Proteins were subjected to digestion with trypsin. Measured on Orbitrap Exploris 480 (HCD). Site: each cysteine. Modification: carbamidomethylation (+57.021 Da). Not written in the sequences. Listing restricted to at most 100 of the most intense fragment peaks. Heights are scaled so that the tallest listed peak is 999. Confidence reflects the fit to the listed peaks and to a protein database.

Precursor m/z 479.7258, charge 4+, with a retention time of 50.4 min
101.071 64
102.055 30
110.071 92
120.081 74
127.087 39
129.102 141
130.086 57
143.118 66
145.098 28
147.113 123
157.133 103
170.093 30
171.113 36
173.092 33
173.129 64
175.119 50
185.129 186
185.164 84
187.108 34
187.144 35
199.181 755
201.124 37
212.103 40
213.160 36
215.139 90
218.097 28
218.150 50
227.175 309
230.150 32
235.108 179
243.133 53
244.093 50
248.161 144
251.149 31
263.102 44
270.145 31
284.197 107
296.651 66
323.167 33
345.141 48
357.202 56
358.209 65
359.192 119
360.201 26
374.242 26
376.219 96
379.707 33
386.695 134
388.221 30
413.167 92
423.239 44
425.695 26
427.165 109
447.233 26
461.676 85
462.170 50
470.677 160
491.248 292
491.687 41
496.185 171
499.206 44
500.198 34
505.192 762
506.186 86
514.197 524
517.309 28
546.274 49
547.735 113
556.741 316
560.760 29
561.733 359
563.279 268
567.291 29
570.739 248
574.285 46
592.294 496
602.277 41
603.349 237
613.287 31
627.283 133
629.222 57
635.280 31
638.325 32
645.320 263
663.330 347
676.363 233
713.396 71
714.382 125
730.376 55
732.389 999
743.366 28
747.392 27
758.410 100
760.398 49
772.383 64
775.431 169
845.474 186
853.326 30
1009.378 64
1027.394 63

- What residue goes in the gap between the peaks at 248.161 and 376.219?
  Taking the difference yields 128.058, in agreement with glutamine (Q), residue mass 128.059.

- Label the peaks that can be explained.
  imm(Q): 101.071
imm(H): 110.071
imm(F): 120.081
y1-18: 129.102
y1-17: 130.086
AT-28 internal: 145.098
y1: 147.113
LA-28 internal: 157.133
AT internal: 173.092
SI-28 internal: 173.129
LA internal: 185.129
SI internal: 201.124
y2-18: 230.150
a2: 235.108
DQ internal: 244.093
y2: 248.161
b2: 263.102
y5^2+: 296.651
y6-18^2+: 323.167
TDQ internal: 345.141
y3-18: 358.209
y3-17: 359.192
y3: 376.219
y7-18^2+: 379.707
b7^2+: 427.165
b8-18^2+: 461.676
b8-17^2+: 462.170
b8^2+: 470.677
y4: 491.248
b9-18^2+: 505.192
b10-18^2+: 561.733
b10^2+: 570.739
y5-18: 574.285
y5: 592.294
b11^2+: 627.283
y6-18: 645.320
y6: 663.330
y7-18: 758.410
b7: 853.326
b9-18: 1009.378
b9: 1027.394

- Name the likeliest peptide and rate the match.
  1) DFNHDSHSSILATDQTK | secure, 99%
Apparently also in the isolation window: IIEGATNLK [z=2] - b2 227.175, y3 374.242, y6 603.349, y7 732.389, y8 845.474